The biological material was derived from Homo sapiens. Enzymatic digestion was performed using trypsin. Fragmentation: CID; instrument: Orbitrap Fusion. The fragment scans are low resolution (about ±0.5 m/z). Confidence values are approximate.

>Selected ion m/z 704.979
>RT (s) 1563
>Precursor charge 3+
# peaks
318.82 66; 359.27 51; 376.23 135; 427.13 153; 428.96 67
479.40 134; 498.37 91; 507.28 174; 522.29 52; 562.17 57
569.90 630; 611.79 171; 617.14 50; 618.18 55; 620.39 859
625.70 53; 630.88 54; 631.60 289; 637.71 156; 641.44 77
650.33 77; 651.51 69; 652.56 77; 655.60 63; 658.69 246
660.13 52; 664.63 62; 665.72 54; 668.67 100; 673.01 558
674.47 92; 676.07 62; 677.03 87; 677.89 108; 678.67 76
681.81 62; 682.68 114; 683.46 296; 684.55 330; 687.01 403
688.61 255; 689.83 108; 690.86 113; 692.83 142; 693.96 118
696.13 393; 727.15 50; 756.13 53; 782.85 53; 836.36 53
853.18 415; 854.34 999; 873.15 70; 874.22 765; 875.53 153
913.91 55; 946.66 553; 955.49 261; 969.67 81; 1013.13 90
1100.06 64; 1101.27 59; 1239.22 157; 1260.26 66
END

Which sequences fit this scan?
(tmt)-GPNC(cam)SEPEC(cam)PGNC(cam)HLR, 99%

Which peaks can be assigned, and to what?
427.13 (y7++), 507.28 (y8++), 620.39 (y10++), 630.88 (b9++), 684.55 (y11++), 727.15 (b5-H2O), 756.13 (y6), 853.18 (y7), 874.22 (b6), 969.67 (b15++), 1013.13 (y8), 1239.22 (y10), 1260.26 (b9)